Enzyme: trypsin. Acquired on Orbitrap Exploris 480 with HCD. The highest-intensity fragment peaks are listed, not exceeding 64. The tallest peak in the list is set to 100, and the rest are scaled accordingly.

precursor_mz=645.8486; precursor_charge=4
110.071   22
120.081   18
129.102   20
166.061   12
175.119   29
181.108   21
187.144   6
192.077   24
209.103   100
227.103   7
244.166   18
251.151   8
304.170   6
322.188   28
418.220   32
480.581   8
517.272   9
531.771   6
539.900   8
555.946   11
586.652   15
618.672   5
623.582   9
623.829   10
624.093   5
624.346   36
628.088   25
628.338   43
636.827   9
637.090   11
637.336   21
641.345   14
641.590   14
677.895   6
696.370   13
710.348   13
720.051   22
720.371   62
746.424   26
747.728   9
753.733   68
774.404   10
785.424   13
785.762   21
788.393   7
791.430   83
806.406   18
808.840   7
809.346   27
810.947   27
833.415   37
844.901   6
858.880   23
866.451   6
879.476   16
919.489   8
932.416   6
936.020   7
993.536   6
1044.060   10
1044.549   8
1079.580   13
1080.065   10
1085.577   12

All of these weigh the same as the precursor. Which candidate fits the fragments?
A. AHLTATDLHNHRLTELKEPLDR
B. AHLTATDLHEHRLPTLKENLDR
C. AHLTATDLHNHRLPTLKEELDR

B; AHLTATDLHEHRLPTLKENLDR.

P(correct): 99%
Identified fragments:
Imm-H	110.071
y1+	175.119
a2+	181.108
b2+	209.103
int. HL	251.151
b3+	322.188
y4+	517.272
y14+++	586.652
y15+++	624.346
y21++++	628.088
y21++++ isotope	628.338
parent-H2O++++	641.345
parent-NH3++++	641.590
y11++	677.895
y17+++	696.370
b7+	710.348
y18+++	720.051
y12++	746.424
y19+++	753.733
y6+	774.404
y20+++	791.430
y13++	810.947
y14++	879.476
y15++	936.020
y16++	993.536
y17++	1044.060
y18++	1079.580